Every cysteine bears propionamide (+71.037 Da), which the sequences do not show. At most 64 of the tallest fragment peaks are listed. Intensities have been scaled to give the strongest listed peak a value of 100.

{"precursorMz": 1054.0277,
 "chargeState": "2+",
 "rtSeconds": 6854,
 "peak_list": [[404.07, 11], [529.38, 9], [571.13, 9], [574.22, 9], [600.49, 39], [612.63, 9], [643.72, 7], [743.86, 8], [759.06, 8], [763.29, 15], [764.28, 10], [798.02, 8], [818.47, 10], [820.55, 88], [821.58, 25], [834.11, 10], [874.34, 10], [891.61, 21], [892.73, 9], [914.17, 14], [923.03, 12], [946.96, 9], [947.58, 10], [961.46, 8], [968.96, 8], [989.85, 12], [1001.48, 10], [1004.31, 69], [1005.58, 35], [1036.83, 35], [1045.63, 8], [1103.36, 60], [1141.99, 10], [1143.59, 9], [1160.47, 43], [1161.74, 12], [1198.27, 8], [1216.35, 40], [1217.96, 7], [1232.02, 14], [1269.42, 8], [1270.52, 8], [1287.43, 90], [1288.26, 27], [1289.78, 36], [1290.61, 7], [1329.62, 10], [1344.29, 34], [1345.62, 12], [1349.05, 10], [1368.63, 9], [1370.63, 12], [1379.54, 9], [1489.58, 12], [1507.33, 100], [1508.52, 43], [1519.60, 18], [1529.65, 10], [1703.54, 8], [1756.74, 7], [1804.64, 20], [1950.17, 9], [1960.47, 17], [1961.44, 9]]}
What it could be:
#1 GLQDCMVEGVLAGYPVTGVK (0.99)
PTMs: only the fixed ones
Chemical formula: C92H151N23O29S2
Theoretical neutral mass: 2106.0489 Da
Explained intensity: 67%
Taxon: Eubacterium maltosivorans
Measured neutral mass: 2106.041 Da
Fragment annotation: 404.07 -> y4 | 600.49 -> y6 | 763.29 -> y7 | 820.55 -> y8 | 1103.36 -> y11 | 1160.47 -> y12 | 1289.78 -> y13 | 1519.60 -> y15 | 968.96 -> y18++ | 946.96 -> b8 | 1216.35 -> b11 | 1287.43 -> b12 | 1344.29 -> b13 | 1507.33 -> b14 | 1703.54 -> b16 | 1804.64 -> b17 | 874.34 -> y9-NH3 | 1370.63 -> y14-H2O | 571.13 -> b5-NH3 | 1198.27 -> b11-H2O | 1269.42 -> b12-H2O | 1489.58 -> b14-H2O | 1004.31 -> y10 or b9 | 821.58 -> y8 isotope | 1288.26 -> b12 isotope | 1290.61 -> y13 isotope | 1508.52 -> b14 isotope

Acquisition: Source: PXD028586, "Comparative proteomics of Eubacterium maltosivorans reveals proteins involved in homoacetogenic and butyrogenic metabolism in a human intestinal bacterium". Sample species: Eubacterium maltosivorans. Recorded for this sample: material: cells; time: late exponential phase. The enzyme used for digestion was trypsin. Fragmentation: CID; instrument: LTQ Orbitrap. Fragment masses are of low resolution, good to about 0.5 m/z.